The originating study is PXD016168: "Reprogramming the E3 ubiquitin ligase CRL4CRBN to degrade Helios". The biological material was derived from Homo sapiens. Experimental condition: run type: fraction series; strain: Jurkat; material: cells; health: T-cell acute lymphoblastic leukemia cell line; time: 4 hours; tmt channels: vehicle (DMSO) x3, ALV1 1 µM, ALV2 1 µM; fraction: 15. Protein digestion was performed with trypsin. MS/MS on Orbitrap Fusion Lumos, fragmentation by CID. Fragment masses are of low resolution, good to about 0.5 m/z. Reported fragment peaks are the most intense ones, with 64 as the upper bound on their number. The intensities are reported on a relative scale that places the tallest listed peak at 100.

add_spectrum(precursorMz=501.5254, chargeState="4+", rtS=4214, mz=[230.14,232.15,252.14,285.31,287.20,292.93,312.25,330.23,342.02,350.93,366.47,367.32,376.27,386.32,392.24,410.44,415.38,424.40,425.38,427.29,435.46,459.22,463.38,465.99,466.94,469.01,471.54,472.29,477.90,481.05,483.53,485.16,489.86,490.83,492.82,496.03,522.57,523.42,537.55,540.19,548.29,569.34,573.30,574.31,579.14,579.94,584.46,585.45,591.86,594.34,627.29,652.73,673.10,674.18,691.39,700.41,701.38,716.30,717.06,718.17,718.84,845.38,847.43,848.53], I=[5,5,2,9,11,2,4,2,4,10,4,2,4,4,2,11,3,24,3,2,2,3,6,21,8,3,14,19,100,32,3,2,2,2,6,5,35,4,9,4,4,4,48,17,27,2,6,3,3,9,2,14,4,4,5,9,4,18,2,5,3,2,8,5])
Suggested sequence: [+229.1629]-HSDMFLLK[+229.1629]PEDGR
Confidence: 0.99
Could also be: none in contention
Elemental formula: C83[13C]8H145N21[15N]2O25S | Monoisotopic mass: 2002.0712 Da | Precursor mass error: +0.7 ppm | Explained intensity: 68% | Taxon: Homo sapiens | Observed mass: 2002.072 Da | Residues whose order the peaks leave open: H1-D3, P9-D11, G12-R13
Peaks accounted for:
y2 232.15
y5 573.30
y5(2+) 287.20
y6(2+) 465.99
y7(2+) 522.57
y8(2+) 579.14
y9(2+) 652.73
b3 569.34
b3(2+) 285.31
b4 700.41
b4(2+) 350.93
b5 847.43
b5(2+) 424.40
b6(2+) 481.05
b7(2+) 537.55
b8(2+) 716.30
b8(3+) 477.90
y5+i 574.31
b4+i 701.38
b5+i 848.53